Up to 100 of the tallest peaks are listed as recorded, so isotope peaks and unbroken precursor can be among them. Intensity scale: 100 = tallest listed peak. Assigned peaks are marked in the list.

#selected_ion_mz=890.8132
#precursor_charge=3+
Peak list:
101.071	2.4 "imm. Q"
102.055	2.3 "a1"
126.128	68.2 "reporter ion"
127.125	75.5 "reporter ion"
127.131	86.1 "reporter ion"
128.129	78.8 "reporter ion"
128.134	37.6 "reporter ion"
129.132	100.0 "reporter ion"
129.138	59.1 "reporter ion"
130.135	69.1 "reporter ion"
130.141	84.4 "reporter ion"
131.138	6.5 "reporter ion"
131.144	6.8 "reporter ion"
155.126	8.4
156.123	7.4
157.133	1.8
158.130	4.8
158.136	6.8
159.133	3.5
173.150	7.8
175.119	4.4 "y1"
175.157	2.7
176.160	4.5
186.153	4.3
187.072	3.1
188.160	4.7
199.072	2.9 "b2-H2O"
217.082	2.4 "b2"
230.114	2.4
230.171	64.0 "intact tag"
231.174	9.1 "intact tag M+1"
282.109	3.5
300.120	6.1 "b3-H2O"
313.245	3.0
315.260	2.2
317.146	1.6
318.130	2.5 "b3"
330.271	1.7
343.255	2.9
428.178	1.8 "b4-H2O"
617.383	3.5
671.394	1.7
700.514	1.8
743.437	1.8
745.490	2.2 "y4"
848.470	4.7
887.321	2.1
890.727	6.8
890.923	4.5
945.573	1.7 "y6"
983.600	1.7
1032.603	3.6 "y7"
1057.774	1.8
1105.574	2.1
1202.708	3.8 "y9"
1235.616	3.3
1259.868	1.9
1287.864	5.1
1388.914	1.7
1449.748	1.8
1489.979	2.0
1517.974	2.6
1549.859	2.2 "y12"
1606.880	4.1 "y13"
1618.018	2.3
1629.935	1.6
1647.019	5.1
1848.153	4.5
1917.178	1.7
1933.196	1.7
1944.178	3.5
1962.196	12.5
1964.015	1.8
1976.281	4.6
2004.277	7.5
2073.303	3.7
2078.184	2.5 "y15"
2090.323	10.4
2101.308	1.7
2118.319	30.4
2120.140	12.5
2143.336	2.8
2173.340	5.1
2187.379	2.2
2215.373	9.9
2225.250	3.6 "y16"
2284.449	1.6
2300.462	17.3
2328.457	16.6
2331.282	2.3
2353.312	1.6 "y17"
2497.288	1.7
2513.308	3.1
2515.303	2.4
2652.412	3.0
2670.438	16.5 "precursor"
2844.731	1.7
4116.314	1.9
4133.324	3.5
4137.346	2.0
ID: [+42.0106]-SSTQFNK[+229.1629]GPSYGLSAEVK[+229.1629]NR [90%]
Chemical formula: C111[13C]8H190N30[15N]2O37
Calculated monoisotopic mass: 2669.4179 Da
Precursor mass error: -0.0 ppm
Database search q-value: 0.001
Protein: Calponin-2 (CNN2, Q99439)
Species: Homo sapiens
Neutral mass: 2669.418 Da
Residues whose order the peaks leave open: S1-S2, N6-K7, P9-Y11, G12-L13, A15-E16, V17-N19

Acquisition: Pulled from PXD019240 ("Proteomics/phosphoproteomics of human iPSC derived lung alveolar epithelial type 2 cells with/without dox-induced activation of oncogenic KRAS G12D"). The sample was prepared from Homo sapiens. Sample conditions: strain: iPSC line with NKX2-1 GFP and SFTPC tdTomato reporters; material: iPSC-derived alveolar epithelial type 2 cells; genotype: doxycycline-inducible KRAS G12D in AAVS1; extract: whole proteome; tmt mix: doxycycline vs vehicle. Enzyme used for proteolysis: trypsin. The experiment used Q Exactive HF-X as its mass spectrometer. Multiply charged fragments may be listed at their singly charged m/z, since the data were charge-deconvoluted.